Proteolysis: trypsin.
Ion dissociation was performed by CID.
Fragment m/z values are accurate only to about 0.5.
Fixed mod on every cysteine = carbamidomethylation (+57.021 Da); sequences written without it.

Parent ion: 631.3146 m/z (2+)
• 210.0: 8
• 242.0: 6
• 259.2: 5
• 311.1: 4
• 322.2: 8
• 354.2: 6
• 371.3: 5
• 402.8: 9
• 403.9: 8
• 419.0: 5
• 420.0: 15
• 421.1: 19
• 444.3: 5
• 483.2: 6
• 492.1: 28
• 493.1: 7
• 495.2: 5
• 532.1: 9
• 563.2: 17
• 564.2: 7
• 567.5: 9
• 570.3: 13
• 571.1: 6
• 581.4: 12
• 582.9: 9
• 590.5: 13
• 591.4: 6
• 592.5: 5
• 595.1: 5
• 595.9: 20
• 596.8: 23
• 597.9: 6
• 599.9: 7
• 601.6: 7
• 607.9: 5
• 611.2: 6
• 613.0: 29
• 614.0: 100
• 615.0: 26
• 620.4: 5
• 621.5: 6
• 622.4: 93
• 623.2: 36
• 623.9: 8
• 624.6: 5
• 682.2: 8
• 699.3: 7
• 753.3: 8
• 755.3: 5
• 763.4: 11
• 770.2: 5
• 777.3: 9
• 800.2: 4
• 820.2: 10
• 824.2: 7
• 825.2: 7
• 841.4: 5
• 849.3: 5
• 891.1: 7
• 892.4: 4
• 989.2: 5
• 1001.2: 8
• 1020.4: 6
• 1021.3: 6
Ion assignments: 322.2 y2 +M(ox)R; 421.1 y3 +V; 492.1 y4 +A; 563.2 y5 +A; 1020.4 y9; 567.5 y10(2+) +L; 242.0 b2 +QL; 699.3 b6; 770.2 b7 +A; 841.4 b8 +A; 354.2 b3-NH3; 483.2 b4-NH3; 611.2 b5-NH3; 682.2 b6-NH3; 753.3 b7-NH3; 622.4 precursor-H2O(2+); 493.1 y4 iso1; 564.2 y5 iso1
Proposed peptide: QLEEQAAAVM(ox)R
Assignment confidence: very high
Next best: n/a
Calculated monoisotopic mass: 1260.6132 Da
Precursor mass error: +1.1 ppm
Matched intensity: 33%
Bonds covered: 6 of 10
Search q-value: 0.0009
Order not shown by the fragments: E3-A6, M10-R11